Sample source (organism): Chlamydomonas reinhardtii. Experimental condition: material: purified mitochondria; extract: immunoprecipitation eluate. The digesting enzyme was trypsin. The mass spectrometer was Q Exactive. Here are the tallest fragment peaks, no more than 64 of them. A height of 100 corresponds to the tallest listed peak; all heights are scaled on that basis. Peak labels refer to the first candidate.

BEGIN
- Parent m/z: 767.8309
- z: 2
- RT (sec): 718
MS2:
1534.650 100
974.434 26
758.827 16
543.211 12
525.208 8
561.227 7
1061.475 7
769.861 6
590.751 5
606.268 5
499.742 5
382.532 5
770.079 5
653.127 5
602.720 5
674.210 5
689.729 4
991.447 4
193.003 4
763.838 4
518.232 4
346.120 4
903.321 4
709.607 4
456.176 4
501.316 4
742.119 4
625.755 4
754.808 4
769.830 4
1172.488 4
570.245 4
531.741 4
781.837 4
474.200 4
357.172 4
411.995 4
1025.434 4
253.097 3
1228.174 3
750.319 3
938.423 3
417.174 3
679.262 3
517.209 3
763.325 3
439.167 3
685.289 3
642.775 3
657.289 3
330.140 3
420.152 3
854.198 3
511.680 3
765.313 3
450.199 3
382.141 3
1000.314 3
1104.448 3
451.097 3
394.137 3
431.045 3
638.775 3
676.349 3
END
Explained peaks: 1534.650 [parent] | 974.434 [y10] | 758.827 [parent-H2O++] | 543.211 [b7-H2O] | 561.227 [b7] | 1061.475 [y11] | 518.232 [y5] | 456.176 [b6-H2O] | 1172.488 [y12-NH3] | 474.200 [b6] | 685.289 [b16++] | 330.140 [int GSGQ]
Possible peptides:
  GSGSGQSPSSGQHGTGF: 75%
  something else: 25%